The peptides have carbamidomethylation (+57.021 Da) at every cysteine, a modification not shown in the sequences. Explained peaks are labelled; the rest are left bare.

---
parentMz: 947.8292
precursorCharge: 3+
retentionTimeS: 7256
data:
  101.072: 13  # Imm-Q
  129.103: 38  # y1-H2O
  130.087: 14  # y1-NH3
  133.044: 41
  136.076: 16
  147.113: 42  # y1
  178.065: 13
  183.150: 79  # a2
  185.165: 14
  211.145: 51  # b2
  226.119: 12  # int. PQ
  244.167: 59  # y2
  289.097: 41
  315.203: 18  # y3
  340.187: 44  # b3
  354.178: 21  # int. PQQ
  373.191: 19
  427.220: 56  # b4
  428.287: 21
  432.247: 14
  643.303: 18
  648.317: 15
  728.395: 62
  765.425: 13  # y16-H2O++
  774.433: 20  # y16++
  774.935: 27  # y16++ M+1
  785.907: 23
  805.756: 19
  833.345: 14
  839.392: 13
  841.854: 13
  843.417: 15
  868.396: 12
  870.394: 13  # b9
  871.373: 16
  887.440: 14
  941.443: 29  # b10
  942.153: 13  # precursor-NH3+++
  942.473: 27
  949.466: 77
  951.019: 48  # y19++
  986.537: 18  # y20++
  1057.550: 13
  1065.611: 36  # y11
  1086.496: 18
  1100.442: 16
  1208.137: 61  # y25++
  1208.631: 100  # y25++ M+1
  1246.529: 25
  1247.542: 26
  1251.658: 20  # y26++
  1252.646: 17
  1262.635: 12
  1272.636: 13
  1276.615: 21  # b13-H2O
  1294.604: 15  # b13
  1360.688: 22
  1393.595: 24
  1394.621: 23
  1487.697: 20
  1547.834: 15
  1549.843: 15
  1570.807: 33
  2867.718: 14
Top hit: PLESPGGTMAPQQPEGAKPQAQAALAAPK (probable, 90%)
Modifications: none; Formula: C123H201N35O40S; Share of listed intensity explained: 52%; Bonds covered: 10 of 28; Source protein: DNA-directed RNA polymerase I subunit RPA34 (POLR1G, O15446); Position in protein: 356-384; Precursor neutral mass: 2840.466 Da; Order taken from the database: P1-L2, P5-M9, P11-Q13, P14-K18, P19-A26

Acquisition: The sample under study is from Homo sapiens. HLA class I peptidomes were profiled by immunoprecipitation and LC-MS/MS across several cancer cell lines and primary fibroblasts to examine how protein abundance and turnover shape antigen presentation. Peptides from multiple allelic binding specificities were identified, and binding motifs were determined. The sample: material: cells; extract: HLA class I bound peptides (immunoprecipitation); fraction: SCX fraction 1. Peptide fragmentation: HCD.